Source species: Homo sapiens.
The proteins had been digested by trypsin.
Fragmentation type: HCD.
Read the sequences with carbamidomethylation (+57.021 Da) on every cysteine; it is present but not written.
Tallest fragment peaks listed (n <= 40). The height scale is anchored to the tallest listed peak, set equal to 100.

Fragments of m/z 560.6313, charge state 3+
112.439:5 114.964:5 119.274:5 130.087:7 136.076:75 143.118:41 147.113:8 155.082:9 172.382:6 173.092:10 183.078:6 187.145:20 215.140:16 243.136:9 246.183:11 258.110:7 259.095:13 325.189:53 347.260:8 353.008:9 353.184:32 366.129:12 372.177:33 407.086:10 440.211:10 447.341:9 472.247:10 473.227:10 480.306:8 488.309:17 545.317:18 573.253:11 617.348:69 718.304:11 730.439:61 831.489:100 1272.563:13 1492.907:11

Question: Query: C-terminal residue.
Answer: Lysine, K.

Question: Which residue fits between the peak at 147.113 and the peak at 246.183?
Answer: The observed gap, 99.070, agrees with the residue mass of valine (V), 99.068.

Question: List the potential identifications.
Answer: EAGISDYLTIEELVK
ID confidence: 0.99

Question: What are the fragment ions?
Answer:
130.087: y1-NH3
136.076: imm Y
147.113: y1
173.092: a2
183.078: b2-H2O
187.145: LT-CO internal
215.140: LT internal
243.136: IE internal
246.183: y2
258.110: b3
259.095: EE internal
353.184: b4-H2O
366.129: SDY internal
372.177: IEE internal
440.211: b5-H2O
473.227: TIEE internal
488.309: y4
545.317: y9-H2O 2+
573.253: b6
617.348: y5
718.304: b7-H2O
730.439: y6
831.489: y7

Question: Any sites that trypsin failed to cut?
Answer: Zero missed sites.